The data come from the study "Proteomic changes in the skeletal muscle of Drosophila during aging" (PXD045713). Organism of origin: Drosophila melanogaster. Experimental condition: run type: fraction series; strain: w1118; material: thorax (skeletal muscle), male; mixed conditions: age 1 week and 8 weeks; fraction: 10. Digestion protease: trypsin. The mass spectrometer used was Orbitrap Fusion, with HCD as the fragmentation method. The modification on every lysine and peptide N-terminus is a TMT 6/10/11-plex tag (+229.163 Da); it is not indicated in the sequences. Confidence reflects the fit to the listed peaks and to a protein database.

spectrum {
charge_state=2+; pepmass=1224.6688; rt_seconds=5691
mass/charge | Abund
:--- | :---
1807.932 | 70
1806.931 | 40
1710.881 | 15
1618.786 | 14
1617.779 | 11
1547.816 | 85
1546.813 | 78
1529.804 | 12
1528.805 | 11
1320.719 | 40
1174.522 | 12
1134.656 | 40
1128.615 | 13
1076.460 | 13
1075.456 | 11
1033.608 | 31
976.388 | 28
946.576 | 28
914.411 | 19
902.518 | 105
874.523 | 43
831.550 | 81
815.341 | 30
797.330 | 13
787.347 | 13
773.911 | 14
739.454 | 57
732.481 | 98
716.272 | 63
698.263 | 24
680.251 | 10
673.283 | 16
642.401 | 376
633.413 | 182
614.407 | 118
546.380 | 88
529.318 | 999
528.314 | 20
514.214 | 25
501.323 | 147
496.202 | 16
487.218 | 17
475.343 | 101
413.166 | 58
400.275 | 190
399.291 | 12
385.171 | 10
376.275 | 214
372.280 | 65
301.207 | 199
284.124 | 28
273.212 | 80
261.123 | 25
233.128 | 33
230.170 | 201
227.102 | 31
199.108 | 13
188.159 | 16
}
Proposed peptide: AVEIPYPEGETSDVVSAVK
Probability: 99%
Lower-ranked matches: none close
Formula: C104[13C]8H180N22[15N]2O36
Calculated mass: 2447.3201 Da
Intensity explained: 93%
Bond coverage: 16 of 18
Protein match: Putative hydroxypyruvate isomerase (Gip, P36951)
Organism: Drosophila melanogaster
Measured neutral mass: 2447.323 Da
Residues the ladder does not order: P7-E8, G9-E10
Peak annotations: 199.108 is PE-CO internal | 227.102 is PE internal | 230.170 is intact tag | 233.128 is PY-CO internal | 261.123 is PY internal | 273.212 is a1+ | 284.124 is PEG internal | 301.207 is b1+ | 372.280 is a2+ | 376.275 is y1+ | 400.275 is b2+ | 413.166 is PEGE internal | 475.343 is y2+ | 487.218 is PYPE internal | 501.323 is a3+ | 514.214 is PEGET internal | 529.318 is b3+ | 546.380 is y3+ | 614.407 is a4+ | 633.413 is y4+ | 642.401 is b4+ | 673.283 is PYPEGE internal | 732.481 is y5+ | 739.454 is b5+ | 773.911 is y13++ | 831.550 is y6+ | 874.523 is a6+ | 902.518 is b6+ | 946.576 is y7+ | 1033.608 is y8+ | 1128.615 is b8+ | 1134.656 is y9+ | 1320.719 is y11+ | 1528.805 is y13-H2O+ | 1529.804 is y13-H2O+ 13C | 1546.813 is y13+ | 1547.816 is y13+ 13C | 1617.779 is b13+ | 1618.786 is b13+ 13C | 1806.931 is y15+ | 1807.932 is y15+ 13C